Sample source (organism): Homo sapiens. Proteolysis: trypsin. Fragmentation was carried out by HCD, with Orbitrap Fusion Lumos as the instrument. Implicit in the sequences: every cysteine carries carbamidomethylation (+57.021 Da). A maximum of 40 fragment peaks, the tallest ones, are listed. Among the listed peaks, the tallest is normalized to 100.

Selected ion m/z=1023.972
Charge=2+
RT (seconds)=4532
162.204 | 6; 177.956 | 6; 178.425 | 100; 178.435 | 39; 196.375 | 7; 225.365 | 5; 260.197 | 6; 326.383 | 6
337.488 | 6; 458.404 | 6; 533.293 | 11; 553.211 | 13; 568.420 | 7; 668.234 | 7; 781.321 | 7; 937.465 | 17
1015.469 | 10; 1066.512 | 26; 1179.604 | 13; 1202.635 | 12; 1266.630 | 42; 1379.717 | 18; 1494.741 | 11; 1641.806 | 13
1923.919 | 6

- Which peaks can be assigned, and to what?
  260.197 y2, 533.293 y5, 937.465 y9, 1066.512 y10, 1179.604 y11, 1266.630 y12, 1379.717 y13, 1494.741 y14, 1641.806 y15, 553.211 b5, 668.234 b6, 781.321 b7, 1202.635 y12-CH4SO, 1015.469 precursor-NH3(2+)

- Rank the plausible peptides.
  M[Oxidation]SGNFDLSIEGM[Oxidation]SISADLK
Probability correct: 99%
Lower-ranked matches: none close

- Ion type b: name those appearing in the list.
  b5, b6 and b7.

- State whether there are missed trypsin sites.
  No site was missed.

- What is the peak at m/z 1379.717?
  The identity of the m/z 1379.717 peak is y13: the last 13 residues (LSIEGMSISADLK), charge 1+.

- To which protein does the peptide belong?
  Bactericidal permeability-increasing protein (BPI, P17213), residues 131 to 149.